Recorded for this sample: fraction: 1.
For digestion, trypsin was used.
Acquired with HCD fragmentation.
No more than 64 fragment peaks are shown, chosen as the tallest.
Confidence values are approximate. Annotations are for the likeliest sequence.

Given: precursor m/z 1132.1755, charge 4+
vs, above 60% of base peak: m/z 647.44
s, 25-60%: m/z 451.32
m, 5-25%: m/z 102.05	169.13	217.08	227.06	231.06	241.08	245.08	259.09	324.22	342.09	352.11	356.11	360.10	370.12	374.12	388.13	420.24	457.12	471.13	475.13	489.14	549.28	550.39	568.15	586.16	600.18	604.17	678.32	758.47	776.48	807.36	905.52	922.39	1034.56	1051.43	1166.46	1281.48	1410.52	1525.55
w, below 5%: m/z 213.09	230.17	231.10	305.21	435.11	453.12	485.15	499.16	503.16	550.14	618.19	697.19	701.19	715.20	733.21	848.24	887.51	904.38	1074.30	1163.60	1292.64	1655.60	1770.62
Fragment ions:
ion	m/z
immonium E	102.05
internal ED-28	217.08
internal ED-18	227.06
internal DD	231.06
internal EE-28	231.10
internal EE-18	241.08
internal ED	245.08
internal EE	259.09
tag ion	305.21
y3(2+)	324.22
internal DED-18	342.09
internal EED-18	356.11
internal DED	360.10
internal EEE-18	370.12
internal EED	374.12
internal EEE	388.13
b1	420.24
y1	451.32
internal DEDD	475.13
internal EDED	489.14
internal EEED	503.16
b2	549.28
y2	550.39
y3	647.44
b3	678.32
y4-18	758.47
y4	776.48
b4	807.36
y5-18	887.51
b5-18	904.38
y5	905.52
b5	922.39
y6	1034.56
b6	1051.43
y7	1163.60
b7	1166.46
b8	1281.48
y8	1292.64
b9	1410.52
b10	1525.55
Candidates: {"[TMTpro]-DEEEDEDDEDEDDEEEDDEDDDEEEEEEEPVK[TMTpro]": "99%"}
Modified residues: a TMTpro tag on the N-terminus and a TMTpro tag on K32; Theoretical neutral mass: 4524.6884 Da; Precursor error: -3.4 ppm; Cleavages seen: 18 of 31; Observed mass: 4524.673 Da; Peptide ends: one end was not made by the enzyme; Order not shown by the fragments: E11-E24